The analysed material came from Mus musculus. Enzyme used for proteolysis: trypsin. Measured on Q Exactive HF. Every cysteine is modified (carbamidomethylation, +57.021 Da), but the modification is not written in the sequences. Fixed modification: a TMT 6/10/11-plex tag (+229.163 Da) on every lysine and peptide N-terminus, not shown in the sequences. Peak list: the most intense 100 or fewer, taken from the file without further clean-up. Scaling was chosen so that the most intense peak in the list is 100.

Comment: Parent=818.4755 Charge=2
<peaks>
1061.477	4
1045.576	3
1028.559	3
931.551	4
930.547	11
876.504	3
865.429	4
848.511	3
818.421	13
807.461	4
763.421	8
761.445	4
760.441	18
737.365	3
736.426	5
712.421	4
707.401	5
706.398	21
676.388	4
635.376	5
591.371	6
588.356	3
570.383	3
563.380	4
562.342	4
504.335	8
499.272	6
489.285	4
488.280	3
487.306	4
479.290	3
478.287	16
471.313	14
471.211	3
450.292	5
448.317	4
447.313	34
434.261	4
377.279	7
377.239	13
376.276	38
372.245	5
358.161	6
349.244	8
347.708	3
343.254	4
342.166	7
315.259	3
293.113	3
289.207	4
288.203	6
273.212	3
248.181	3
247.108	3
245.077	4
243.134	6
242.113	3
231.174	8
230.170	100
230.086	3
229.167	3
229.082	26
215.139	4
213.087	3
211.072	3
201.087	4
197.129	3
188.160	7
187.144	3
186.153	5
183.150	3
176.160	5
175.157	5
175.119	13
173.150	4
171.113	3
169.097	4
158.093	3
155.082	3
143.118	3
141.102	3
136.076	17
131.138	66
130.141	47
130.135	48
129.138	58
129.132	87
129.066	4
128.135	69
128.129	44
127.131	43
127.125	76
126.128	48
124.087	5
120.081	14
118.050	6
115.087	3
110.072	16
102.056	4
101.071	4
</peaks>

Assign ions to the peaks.
120.081,imm. F
126.128,reporter
127.125,reporter
127.131,reporter
128.129,reporter
128.135,reporter
129.132,reporter
129.138,reporter
130.135,reporter
130.141,reporter
131.138,reporter
230.170,whole tag
231.174,whole tag isotope
349.244,a1
376.276,y1
377.239,b1
377.279,y1 isotope
447.313,y2
448.317,y2 isotope
450.292,a2
478.287,b2
479.290,b2 isotope
562.342,y3
563.380,a3
591.371,b3
706.398,b4
707.401,b4 isotope
760.441,y5
761.445,y5 isotope
763.421,b5
848.511,a6
876.504,b6
930.547,y7
931.551,y7 isotope
1045.576,y8

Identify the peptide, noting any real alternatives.
FTIN(+0.98)GLPTDAK 0.99